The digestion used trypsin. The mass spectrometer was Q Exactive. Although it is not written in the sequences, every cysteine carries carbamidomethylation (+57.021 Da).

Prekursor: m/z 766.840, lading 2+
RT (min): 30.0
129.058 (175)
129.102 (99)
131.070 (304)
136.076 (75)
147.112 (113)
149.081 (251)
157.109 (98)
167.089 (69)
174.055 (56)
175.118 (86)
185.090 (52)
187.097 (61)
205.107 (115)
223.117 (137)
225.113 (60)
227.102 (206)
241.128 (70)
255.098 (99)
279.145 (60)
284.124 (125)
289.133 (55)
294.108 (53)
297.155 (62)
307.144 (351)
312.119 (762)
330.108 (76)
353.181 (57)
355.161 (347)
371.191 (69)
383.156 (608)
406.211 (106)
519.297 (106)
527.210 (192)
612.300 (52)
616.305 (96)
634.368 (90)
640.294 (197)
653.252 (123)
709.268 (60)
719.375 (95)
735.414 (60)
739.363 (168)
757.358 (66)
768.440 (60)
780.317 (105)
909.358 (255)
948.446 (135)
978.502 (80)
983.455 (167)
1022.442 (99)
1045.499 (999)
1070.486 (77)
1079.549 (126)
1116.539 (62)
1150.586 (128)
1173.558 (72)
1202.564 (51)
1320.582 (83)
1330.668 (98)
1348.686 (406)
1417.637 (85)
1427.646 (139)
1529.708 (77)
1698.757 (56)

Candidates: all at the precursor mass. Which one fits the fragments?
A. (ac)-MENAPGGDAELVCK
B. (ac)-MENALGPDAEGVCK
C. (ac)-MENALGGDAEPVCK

The answer is (ac)-MENAPGGDAELVCK, option A. Ion matches (b and y): 8 for A, 6 for B and 6 for C.

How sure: firm
Peak assignments: 1045.499 y10; 307.144 y2; 527.210 int. PGGDAE; 948.446 y9; 147.112 y1; 406.211 y3; 519.297 y4; 129.102 y1-H2O; 719.375 y6; 1116.539 y11; 289.133 y2-H2O
Probable co-eluting peptide: ALPTATNETPKAYR, 2+, precursor 766.91. Ions: 175.118 y1; 634.368 y5; 735.414 y6; 978.502 y8; 1079.549 y9; 1150.586 y10; 1348.686 y12